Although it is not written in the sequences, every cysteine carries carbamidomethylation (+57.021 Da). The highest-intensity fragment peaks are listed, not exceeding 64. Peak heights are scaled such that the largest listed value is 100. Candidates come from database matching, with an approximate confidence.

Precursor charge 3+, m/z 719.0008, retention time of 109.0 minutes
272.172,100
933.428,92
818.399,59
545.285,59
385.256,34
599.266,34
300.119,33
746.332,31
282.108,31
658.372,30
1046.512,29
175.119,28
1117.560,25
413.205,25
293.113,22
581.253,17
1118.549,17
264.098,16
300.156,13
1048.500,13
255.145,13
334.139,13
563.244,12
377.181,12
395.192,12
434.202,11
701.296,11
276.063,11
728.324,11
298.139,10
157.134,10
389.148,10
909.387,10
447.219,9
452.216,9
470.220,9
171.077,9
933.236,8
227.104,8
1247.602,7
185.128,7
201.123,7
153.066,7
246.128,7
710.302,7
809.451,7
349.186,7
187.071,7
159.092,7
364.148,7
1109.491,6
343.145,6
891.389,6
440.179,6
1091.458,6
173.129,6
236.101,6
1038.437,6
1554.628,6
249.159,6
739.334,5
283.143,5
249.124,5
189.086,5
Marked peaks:
ion	m/z
y1	175.119
y2	272.172
y3	385.256
y4	545.285
y5	658.372
y6	818.399
y7	933.428
y8	1046.512
y9	1117.560
b2	300.119
b3	413.205
b4	470.220
b5	599.266
b6	746.332
b7	909.387
b8	1038.437
b9	1109.491
y2-NH3	255.145
b2-H2O	282.108
b3-H2O	395.192
b4-H2O	452.216
b5-H2O	581.253
b6-H2O	728.324
b7-H2O	891.389
b9-H2O	1091.458
internal AL-CO	157.134
internal AL	185.128
internal GE	187.071
internal DC	276.063
internal YE	293.113
internal LGE	300.156
internal GEF	334.139
internal YEA	364.148
internal LDC	389.148
internal EFY	440.179
Candidate sequences: {"[Acetyl]-EQLGEFYEALDCLCIPR": "leaning, 70%"}

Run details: The sample was obtained from Homo sapiens. Conditions of this sample: material: wound fluid; clinical group: fingertip amputation wound; treatment: silicone finger cap. Protease for the digest: trypsin. The data come from Q Exactive HF.